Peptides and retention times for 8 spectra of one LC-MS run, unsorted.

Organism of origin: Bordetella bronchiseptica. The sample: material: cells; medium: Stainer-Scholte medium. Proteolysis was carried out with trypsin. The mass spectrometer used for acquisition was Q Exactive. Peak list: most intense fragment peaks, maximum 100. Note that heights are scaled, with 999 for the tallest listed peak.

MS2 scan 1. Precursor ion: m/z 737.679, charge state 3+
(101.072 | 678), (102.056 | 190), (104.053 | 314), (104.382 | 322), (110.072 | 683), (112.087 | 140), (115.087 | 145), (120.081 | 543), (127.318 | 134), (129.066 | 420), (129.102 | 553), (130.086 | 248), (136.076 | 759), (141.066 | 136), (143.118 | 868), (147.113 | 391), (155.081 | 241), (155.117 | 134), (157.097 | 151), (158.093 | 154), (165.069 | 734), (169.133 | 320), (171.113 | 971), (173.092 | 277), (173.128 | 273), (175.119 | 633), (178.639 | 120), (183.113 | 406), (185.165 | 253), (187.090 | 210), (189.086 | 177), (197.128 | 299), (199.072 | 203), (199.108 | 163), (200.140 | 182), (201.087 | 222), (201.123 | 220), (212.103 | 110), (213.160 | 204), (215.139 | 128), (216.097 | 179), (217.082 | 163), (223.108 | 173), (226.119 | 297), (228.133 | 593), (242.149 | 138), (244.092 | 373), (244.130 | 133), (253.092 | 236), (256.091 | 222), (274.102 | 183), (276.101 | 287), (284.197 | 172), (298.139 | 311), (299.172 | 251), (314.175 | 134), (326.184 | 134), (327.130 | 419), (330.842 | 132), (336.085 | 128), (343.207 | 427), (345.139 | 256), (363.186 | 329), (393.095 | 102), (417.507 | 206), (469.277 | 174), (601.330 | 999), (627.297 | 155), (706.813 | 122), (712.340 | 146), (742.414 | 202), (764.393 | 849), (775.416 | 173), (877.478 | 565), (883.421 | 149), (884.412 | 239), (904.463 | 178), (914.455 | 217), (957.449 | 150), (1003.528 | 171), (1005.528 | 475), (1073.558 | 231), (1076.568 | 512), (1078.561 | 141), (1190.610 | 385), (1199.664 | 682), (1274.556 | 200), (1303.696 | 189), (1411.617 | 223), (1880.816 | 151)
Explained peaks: 147.11 y(1) | 363.19 y(3) | 627.30 y(5) | 883.42 y(8) | 1274.56 y(11) | 1411.62 y(12) | 884.41 y(16) 2+ | 129.07 b(2) | 244.09 b(3) | 345.14 b(4) | 129.10 y(1)-H2O | 130.09 y(1)-NH3 | 173.09 y(3)-H2O 2+ | 327.13 b(4)-H2O | 101.07 a(2) | 216.10 a(3) | 226.12 ATA-H2O internal | 244.13 ATA internal | 256.09 GDT-H2O internal | 274.10 GDT internal | 102.06 Imm-E | 110.07 Imm-H | 120.08 Imm-F | 136.08 Imm-Y
Plausible peptides:
#1 AGDTVATAIHDFEGAQTYSEK 0.99
Another precursor seems to contribute: AVLNAQLYPSLER [z=2] - 171.11 b(2) | 175.12 y(1) | 284.20 b(3) | 469.28 b(5) | 601.33 y(5) | 764.39 y(6) | 877.48 y(7) | 1076.57 y(9) | 1190.61 y(10) | 1303.70 y(11)
Recorded at 165.4 min

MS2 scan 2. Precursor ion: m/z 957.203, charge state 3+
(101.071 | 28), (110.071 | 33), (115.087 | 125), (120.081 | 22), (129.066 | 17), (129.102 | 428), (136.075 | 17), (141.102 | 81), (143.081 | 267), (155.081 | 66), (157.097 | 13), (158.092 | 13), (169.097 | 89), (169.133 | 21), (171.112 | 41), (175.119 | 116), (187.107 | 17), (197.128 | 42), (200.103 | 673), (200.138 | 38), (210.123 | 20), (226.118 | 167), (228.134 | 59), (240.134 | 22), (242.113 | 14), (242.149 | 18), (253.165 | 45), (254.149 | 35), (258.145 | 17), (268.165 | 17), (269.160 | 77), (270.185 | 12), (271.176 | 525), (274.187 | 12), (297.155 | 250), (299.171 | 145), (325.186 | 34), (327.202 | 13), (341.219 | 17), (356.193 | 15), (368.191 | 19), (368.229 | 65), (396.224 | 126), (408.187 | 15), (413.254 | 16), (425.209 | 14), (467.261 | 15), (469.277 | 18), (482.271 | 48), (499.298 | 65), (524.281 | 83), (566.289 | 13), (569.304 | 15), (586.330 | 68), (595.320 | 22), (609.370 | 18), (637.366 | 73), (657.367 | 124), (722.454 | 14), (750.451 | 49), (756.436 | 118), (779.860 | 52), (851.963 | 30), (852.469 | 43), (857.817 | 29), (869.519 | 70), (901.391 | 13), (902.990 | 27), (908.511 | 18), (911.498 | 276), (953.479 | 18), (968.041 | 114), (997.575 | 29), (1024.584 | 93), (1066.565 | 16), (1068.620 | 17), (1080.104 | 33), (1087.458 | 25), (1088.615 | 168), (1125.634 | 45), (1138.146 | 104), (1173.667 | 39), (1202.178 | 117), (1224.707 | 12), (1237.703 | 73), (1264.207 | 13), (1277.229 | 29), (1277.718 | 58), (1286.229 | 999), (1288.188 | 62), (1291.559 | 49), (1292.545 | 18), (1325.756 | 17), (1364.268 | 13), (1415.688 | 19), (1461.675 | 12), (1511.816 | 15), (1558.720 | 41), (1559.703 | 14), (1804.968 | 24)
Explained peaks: 175.12 y(1) | 274.19 y(2) | 499.30 y(4) | 586.33 y(5) | 657.37 y(6) | 756.44 y(7) | 869.52 y(8) | 997.58 y(9) | 1068.62 y(10) | 1125.63 y(11) | 1224.71 y(12) | 1325.76 y(13) | 1511.82 y(15) | 911.50 y(18) 2+ | 968.04 y(19) 2+ | 1024.58 y(20) 2+ | 1088.62 y(21) 2+ | 1138.15 y(22) 2+ | 1173.67 y(23) 2+ | 1202.18 y(24) 2+ | 1237.70 y(25) 2+ | 1286.23 y(26) 2+ | 1364.27 y(28) 2+ | 143.08 b(2) | 200.10 b(3) | 299.17 b(4) | 396.22 b(5) | 467.26 b(6) | 524.28 b(7) | 595.32 b(8) | 158.09 y(1)-NH3 | 482.27 y(4)-NH3 | 569.30 y(5)-NH3 | 1804.97 y(18)-NH3 | 902.99 y(18)-NH3 2+ | 1080.10 y(21)-NH3 2+ | 1277.72 y(26)-NH3 2+ | 115.09 a(2) | 271.18 a(4) | 368.23 a(5) | 129.07 AG internal | 129.10 GV-CO internal | 141.10 PA-CO internal | 155.08 PG internal | 157.10 GV internal | 169.10 PA internal | 169.13 VP-CO internal | 171.11 AV internal | 197.13 VP internal | 200.14 VQ-CO internal | 226.12 PQ internal | 228.13 VQ internal | 240.13 TVG-H2O internal | 242.15 QL internal | 254.15 GVP internal | 258.15 TVG internal | 268.17 VPA internal | 297.16 PAGA internal | 325.19 PQV internal | 341.22 VQL internal | 356.19 GAVQ internal | 101.07 Imm-Q
Plausible peptides:
#1 AAGVPAGAVQLLPGRGETVGAQLVASPQVR 0.99
Recorded at 185.7 min

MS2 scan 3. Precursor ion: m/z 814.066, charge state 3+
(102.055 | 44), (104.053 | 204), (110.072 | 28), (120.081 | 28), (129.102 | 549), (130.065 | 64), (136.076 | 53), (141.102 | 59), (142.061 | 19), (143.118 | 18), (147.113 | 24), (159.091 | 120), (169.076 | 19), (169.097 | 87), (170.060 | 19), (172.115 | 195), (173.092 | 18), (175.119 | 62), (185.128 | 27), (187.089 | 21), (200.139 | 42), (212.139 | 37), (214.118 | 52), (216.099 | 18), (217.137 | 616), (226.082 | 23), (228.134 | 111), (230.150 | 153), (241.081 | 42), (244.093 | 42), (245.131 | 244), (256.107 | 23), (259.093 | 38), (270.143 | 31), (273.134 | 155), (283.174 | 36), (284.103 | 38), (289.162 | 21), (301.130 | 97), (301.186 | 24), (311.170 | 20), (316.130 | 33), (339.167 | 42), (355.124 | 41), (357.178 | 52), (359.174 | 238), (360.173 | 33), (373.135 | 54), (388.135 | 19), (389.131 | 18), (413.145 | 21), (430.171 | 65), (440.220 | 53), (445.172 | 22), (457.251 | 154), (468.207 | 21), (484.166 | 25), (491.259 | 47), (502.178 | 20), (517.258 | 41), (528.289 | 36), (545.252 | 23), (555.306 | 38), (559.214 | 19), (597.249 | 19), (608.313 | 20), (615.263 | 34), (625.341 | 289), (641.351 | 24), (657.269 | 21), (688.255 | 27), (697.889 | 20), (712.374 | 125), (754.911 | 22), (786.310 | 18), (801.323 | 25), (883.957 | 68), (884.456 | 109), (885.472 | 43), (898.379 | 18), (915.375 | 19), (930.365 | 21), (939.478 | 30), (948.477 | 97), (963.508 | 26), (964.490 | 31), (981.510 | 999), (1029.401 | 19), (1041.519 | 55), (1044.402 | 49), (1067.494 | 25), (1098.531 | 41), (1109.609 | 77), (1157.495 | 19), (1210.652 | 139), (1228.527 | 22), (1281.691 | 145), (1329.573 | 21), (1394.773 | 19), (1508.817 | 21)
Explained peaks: 175.12 y(1) | 289.16 y(3) | 457.25 y(5) | 528.29 y(6) | 625.34 y(7) | 712.37 y(8) | 884.46 y(10) | 981.51 y(11) | 491.26 y(11) 2+ | 1109.61 y(12) | 555.31 y(12) 2+ | 1210.65 y(13) | 1281.69 y(14) | 641.35 y(14) 2+ | 1394.77 y(15) | 697.89 y(15) 2+ | 1508.82 y(16) | 754.91 y(16) 2+ | 883.96 y(18) 2+ | 948.48 y(19) 2+ | 1041.52 y(20) 2+ | 1098.53 y(21) 2+ | 245.13 b(2) | 359.17 b(3) | 545.25 b(4) | 440.22 y(5)-NH3 | 608.31 y(7)-NH3 | 963.51 y(11)-H2O | 964.49 y(11)-NH3 | 939.48 y(19)-H2O 2+ | 657.27 b(5)-NH3 | 786.31 b(6)-NH3 | 1029.40 b(8)-NH3 | 217.14 a(2) | 517.26 a(4) | 141.10 PA-CO internal | 169.10 PA internal | 173.09 AT internal | 185.13 IA internal | 200.14 LN-CO internal | 212.14 TK-H2O internal | 216.10 EN-CO internal | 226.08 EN-H2O internal | 228.13 LN internal | 230.15 TK internal | 241.08 EE-H2O internal | 244.09 EN internal | 259.09 EE internal | 270.14 PAT internal | 273.13 NW-CO internal | 283.17 ATK-H2O internal | 301.13 NW internal | 301.19 ATK internal | 316.13 WE internal | 339.17 ENI-H2O internal | 355.12 EEN-H2O internal | 357.18 ENI internal | 373.14 EEN internal | 388.14 EEE internal | 430.17 NWE internal | 445.17 WEE internal | 502.18 EEEN internal | 559.21 NWEE internal | 102.06 Imm-E | 104.05 Imm-M | 159.09 Imm-W
Plausible peptides:
#1 MLNWEEENIATKPATSPAPAGGR 0.99
Recorded at 143.0 min

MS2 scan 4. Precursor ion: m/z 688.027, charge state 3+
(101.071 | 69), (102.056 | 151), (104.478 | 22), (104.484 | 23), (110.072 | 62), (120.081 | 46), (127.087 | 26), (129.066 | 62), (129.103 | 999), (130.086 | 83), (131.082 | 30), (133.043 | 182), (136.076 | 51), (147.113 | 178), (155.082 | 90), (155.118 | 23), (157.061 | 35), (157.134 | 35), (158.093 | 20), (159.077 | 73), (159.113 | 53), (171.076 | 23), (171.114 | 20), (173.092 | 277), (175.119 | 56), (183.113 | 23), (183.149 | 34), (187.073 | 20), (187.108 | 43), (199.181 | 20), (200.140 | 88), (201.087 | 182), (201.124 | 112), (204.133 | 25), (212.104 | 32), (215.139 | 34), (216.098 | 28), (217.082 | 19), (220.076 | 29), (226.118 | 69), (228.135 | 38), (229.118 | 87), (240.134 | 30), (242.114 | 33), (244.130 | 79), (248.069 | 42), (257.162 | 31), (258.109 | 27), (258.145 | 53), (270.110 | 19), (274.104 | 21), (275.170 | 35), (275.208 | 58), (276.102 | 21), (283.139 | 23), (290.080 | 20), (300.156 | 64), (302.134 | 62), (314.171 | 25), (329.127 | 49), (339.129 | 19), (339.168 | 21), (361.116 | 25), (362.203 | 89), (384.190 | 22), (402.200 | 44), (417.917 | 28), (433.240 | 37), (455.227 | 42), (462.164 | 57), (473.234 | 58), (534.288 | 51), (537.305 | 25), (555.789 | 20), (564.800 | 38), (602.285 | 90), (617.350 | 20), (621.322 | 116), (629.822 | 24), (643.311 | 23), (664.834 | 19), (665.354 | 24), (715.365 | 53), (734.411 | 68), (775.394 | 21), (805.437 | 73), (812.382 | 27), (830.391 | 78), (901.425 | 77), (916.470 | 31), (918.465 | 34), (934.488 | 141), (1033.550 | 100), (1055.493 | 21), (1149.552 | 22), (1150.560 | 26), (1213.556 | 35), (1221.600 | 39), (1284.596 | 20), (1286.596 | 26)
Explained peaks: 147.11 y(1) | 275.17 y(2) | 362.20 y(3) | 433.24 y(4) | 534.29 y(5) | 621.32 y(6) | 734.41 y(7) | 805.44 y(8) | 934.49 y(9) | 1033.55 y(10) | 159.08 b(2) | 274.10 b(3) | 402.20 b(4) | 473.23 b(5) | 602.29 b(6) | 715.37 b(7) | 830.39 b(8) | 901.43 b(9) | 564.80 b(11) 2+ | 664.83 b(13) 2+ | 129.10 y(1)-H2O | 130.09 y(1)-NH3 | 257.16 y(2)-H2O | 258.15 y(2)-NH3 | 173.09 y(3)-NH3 2+ | 916.47 y(9)-H2O | 665.35 y(13)-H2O 2+ | 384.19 b(4)-H2O | 455.23 b(5)-H2O | 812.38 b(8)-H2O | 555.79 b(11)-H2O 2+ | 131.08 a(2) | 300.16 IDA internal | 314.17 AEI internal | 101.07 Imm-Q | 102.06 Imm-E
Plausible peptides:
#1 TGDKAEIDAKVEALSTASQK 0.99
Recorded at 99.9 min

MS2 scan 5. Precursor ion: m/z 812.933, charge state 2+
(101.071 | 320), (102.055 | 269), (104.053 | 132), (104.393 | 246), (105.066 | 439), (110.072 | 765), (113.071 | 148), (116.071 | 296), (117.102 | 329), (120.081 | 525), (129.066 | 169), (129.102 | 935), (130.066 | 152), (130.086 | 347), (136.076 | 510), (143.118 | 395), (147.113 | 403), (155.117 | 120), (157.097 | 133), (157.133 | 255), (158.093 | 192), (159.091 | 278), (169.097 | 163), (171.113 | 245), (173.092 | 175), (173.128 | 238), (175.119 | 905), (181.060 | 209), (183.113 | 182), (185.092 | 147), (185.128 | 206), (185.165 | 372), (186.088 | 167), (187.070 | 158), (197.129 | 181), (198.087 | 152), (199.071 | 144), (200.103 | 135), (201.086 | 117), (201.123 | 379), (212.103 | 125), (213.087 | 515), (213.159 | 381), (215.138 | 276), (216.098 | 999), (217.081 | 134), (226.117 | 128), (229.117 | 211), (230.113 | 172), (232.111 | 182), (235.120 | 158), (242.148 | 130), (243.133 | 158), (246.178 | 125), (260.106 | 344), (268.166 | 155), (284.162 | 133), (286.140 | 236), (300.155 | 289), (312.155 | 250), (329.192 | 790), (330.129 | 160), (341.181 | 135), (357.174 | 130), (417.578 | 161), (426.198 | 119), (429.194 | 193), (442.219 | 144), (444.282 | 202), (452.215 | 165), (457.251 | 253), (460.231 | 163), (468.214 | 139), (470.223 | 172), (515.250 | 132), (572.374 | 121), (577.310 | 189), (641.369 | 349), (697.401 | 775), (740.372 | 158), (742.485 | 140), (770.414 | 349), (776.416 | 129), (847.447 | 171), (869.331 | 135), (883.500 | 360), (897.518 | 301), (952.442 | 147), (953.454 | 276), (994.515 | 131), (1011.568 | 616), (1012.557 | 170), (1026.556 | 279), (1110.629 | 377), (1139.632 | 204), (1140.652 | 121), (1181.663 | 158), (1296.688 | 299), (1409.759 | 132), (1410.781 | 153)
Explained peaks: 175.12 y(1) | 329.19 y(3) | 457.25 y(4) | 641.37 y(6) | 770.41 y(7) | 883.50 y(8) | 1011.57 y(9) | 1110.63 y(10) | 1181.66 y(11) | 1409.76 y(13) | 216.10 b(2) | 515.25 b(5) | 1296.69 b(12) | 158.09 y(1)-NH3 | 994.52 y(9)-NH3 | 198.09 b(2)-H2O | 199.07 b(2)-NH3 | 312.16 b(3)-NH3 | 426.20 b(4)-H2O | 286.14 DAV internal | 300.16 IDA internal | 357.17 QID internal | 101.07 Imm-Q | 102.06 Imm-E
Plausible peptides:
#1 SQIDAVQLEAIQPGR 0.99
Recorded at 161.9 min

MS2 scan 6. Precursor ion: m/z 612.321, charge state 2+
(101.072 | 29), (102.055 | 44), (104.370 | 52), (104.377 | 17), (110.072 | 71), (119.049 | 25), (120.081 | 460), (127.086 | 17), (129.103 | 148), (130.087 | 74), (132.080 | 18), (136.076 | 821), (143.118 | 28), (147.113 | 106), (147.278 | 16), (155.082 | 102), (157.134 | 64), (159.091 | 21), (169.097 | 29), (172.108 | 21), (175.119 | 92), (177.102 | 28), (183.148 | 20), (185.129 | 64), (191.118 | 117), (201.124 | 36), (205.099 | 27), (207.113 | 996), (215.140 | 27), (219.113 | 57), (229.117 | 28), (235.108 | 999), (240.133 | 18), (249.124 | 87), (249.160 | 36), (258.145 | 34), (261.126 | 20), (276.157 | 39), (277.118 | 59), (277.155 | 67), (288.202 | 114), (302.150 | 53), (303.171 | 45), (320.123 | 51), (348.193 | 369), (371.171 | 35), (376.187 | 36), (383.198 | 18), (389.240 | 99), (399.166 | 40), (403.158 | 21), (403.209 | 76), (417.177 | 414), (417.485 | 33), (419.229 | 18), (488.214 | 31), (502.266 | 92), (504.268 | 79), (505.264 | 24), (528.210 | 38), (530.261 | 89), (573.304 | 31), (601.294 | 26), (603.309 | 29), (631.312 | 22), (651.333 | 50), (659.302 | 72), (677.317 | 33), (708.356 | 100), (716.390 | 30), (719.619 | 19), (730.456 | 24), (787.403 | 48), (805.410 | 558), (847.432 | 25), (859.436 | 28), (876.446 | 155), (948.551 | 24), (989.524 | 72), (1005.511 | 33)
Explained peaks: 147.11 y(1) | 276.16 y(2) | 389.24 y(3) | 504.27 y(4) | 651.33 y(5) | 708.36 y(6) | 805.41 y(7) | 403.21 y(7) 2+ | 876.45 y(8) | 989.52 y(9) | 235.11 b(2) | 348.19 b(3) | 419.23 b(4) | 573.30 b(6) | 129.10 y(1)-H2O | 130.09 y(1)-NH3 | 258.15 y(2)-H2O | 787.40 y(7)-H2O | 207.11 a(2) | 603.31 parent-H2O 2+ | 127.09 PG-CO internal | 155.08 PG internal | 157.13 LA-CO internal | 169.10 AP internal | 177.10 GF-CO internal | 185.13 LA internal | 201.12 DI-CO internal | 205.10 GF internal | 229.12 DI internal | 249.16 YL-CO internal | 277.16 YL internal | 302.15 PGF internal | 320.12 GFD internal | 376.19 FDI internal | 417.18 PGFD internal | 530.26 PGFDI internal | 659.30 PGFDIE internal | 102.06 Imm-E | 120.08 Imm-F | 136.08 Imm-Y
Plausible peptides:
#1 AYLAPGFDIEK 0.99
Recorded at 160.0 min

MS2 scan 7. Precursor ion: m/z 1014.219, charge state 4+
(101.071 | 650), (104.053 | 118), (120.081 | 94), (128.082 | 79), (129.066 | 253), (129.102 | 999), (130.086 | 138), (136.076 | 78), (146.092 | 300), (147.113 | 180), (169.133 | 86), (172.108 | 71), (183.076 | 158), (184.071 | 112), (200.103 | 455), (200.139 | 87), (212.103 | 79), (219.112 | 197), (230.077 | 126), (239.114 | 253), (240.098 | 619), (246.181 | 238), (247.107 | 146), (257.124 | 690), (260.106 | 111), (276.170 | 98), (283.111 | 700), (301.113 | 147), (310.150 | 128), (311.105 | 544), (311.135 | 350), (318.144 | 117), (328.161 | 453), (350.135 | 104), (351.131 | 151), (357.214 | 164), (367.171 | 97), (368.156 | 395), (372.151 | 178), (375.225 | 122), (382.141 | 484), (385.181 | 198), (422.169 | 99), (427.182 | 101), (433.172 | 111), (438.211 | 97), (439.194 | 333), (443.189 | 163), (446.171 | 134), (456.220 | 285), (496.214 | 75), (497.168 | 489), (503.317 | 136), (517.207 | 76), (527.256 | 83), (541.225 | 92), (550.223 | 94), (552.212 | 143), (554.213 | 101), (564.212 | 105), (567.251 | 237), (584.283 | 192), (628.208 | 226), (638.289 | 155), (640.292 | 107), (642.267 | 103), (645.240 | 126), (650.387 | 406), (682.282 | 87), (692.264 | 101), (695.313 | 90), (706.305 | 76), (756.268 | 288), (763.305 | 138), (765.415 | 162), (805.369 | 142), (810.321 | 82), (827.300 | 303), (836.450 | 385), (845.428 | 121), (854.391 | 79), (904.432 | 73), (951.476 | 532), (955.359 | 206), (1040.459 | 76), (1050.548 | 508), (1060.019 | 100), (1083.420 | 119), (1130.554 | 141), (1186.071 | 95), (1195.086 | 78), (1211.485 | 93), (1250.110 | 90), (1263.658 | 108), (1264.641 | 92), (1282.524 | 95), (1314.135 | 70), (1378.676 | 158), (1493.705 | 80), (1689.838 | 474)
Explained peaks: 147.11 y(1) | 246.18 y(2) | 375.23 y(3) | 503.32 y(4) | 650.39 y(5) | 765.42 y(6) | 836.45 y(7) | 951.48 y(8) | 1050.55 y(9) | 1263.66 y(11) | 1378.68 y(12) | 1493.71 y(13) | 1689.84 y(15) | 845.43 y(15) 2+ | 1130.55 y(21) 2+ | 311.11 b(2) | 382.14 b(3) | 497.17 b(4) | 628.21 b(5) | 756.27 b(6) | 827.30 b(7) | 955.36 b(8) | 1083.42 b(9) | 1211.49 b(10) | 1282.52 b(11) | 129.10 y(1)-H2O | 130.09 y(1)-NH3 | 357.21 y(3)-H2O | 1186.07 y(22)-NH3 2+ | 1250.11 y(23)-NH3 2+ | 1314.14 y(24)-NH3 2+ | 247.11 b(2)-CH4SO | 318.14 b(3)-CH4SO | 433.17 b(4)-CH4SO | 564.21 b(5)-CH4SO | 763.31 b(7)-CH4SO | 283.11 a(2) | 172.11 QA-CO internal | 200.10 QA internal | 200.14 AK internal | 230.08 DN internal | 257.12 QQ internal | 260.11 MQ internal | 276.17 FK internal | 301.11 ADN internal | 328.16 QAQ internal | 350.14 YAD internal | 372.15 AADN internal | 385.18 QQQ internal | 427.18 PVDD internal | 446.17 ADMQ internal | 456.22 QAQQ internal | 541.23 PVDDN internal | 640.29 PVDDNV internal | 101.07 Imm-Q | 104.05 Imm-M | 120.08 Imm-F | 136.08 Imm-Y
Plausible peptides:
#1 M(ox)YADMQAQQQAQQQQAADNAKPVDDNVVDADFKEVK 0.99
Recorded at 142.9 min

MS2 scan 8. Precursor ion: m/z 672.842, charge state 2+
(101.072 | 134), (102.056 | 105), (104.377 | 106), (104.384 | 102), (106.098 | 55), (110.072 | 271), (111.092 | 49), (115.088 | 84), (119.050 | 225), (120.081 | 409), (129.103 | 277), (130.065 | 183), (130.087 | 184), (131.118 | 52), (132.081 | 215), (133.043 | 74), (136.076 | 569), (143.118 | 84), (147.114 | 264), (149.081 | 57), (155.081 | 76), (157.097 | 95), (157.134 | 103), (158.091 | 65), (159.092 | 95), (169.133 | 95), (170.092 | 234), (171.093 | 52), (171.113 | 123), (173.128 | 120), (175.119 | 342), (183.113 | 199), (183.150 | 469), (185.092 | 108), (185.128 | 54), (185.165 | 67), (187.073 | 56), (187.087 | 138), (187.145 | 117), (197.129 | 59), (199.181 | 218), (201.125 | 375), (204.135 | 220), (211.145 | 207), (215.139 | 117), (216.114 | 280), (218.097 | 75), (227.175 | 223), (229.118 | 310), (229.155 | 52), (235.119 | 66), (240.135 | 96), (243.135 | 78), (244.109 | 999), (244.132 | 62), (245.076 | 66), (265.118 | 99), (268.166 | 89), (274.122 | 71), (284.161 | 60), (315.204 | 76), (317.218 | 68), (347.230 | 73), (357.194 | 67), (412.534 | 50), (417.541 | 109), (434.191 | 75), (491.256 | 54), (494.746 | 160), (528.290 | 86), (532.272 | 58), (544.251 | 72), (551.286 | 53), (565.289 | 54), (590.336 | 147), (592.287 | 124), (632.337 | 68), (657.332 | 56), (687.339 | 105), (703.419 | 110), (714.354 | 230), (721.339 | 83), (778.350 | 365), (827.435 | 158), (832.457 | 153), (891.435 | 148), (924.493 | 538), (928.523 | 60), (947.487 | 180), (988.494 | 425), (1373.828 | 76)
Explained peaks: 175.12 y(1) | 592.29 y(5) | 721.34 y(6) | 778.35 y(7) | 891.44 y(8) | 988.49 y(9) | 494.75 y(9) 2+ | 551.29 y(10) 2+ | 244.11 b(2) | 357.19 b(3) | 158.09 y(1)-NH3 | 528.29 y(5)-CH4SO | 657.33 y(6)-CH4SO | 714.35 y(7)-CH4SO | 827.44 y(8)-CH4SO | 924.49 y(9)-CH4SO | 216.11 a(2) | 268.17 PLG internal | 101.07 Imm-Q | 102.06 Imm-E | 159.09 Imm-W
Plausible peptides:
#1 GWLPLGEAAM(ox)QR 0.99
Recorded at 159.1 min